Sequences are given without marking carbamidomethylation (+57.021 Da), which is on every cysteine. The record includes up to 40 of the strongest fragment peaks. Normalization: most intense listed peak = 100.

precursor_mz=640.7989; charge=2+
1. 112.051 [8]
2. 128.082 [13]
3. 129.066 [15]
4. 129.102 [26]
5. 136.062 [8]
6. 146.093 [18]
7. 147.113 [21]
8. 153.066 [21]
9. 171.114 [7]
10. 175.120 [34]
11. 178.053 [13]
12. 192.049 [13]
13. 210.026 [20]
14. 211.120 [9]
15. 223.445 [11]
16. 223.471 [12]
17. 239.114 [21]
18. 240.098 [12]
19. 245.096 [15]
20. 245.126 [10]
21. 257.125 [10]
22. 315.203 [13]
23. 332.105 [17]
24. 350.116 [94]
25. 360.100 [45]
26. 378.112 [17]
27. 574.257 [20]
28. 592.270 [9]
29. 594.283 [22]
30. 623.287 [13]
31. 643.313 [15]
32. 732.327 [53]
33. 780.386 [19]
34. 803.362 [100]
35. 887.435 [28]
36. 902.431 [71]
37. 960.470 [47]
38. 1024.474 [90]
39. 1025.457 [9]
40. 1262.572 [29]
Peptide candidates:
1. QQPM[Oxidation]SVGSTSSR (prob. 90%)
Modifications: oxidation on M4
Intensity explained: 26%
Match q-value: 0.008
Protein match: Transcriptional regulatory protein LGE1 (LGE1, Q02796)
Organism: Saccharomyces cerevisiae
Precursor neutral mass: 1279.583 Da
Residues whose order the peaks leave open: P3-M4, S5-V6, G7-S11
Matched peaks:
  1024.47 y10
  960.47 y10-64
  175.12 y1
  594.28 y6
  239.11 b2-18
  780.39 y8
  240.10 b2-17
  245.13 y2-17
  257.13 b2

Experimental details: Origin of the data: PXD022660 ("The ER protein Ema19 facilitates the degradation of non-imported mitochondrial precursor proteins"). Species listed for the study: Chlamydomonas reinhardtii and Saccharomyces cerevisiae. The sample: material: cell lysate; medium: full medium with 2% glucose; extract: GFP-Trap co-immunoprecipitation, on-bead tryptic digest. Peptides were generated by digestion with trypsin. What were the spectra measured on? Q Exactive HF. Multiply charged fragments may be listed at their singly charged m/z, since the data were charge-deconvoluted.